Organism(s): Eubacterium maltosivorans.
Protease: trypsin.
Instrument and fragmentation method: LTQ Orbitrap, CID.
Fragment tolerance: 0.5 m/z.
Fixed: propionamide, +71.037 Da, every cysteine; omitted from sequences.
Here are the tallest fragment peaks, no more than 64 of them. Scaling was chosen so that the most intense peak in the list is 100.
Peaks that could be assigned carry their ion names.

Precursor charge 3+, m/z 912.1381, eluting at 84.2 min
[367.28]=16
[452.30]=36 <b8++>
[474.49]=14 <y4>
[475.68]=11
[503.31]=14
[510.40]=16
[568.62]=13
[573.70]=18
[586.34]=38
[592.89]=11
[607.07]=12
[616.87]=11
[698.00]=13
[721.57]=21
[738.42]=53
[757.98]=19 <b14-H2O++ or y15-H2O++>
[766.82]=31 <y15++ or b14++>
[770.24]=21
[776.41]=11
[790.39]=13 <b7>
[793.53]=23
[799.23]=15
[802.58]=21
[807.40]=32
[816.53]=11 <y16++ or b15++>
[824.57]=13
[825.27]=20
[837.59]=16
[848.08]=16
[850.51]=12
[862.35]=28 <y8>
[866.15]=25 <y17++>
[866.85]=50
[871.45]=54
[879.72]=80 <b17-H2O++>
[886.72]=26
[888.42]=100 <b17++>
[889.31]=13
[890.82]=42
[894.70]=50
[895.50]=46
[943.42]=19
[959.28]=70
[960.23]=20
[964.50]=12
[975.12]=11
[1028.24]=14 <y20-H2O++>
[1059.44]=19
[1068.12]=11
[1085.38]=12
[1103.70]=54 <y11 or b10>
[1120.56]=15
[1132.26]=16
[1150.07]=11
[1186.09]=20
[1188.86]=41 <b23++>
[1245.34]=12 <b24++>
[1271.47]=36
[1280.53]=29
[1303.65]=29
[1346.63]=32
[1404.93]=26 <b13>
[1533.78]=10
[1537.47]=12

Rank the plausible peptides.
LAENHPQLTVVSDQVGSPTSTVDLAR (almost certain)

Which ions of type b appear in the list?
b7, b8, b13, b17, b23 and b24.

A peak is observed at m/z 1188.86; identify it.
Ion: b23++. m/z: 1188.86. Corresponds to the first 23 residues (LAENHPQLTVVSDQVGSPTSTVD), charge 2+.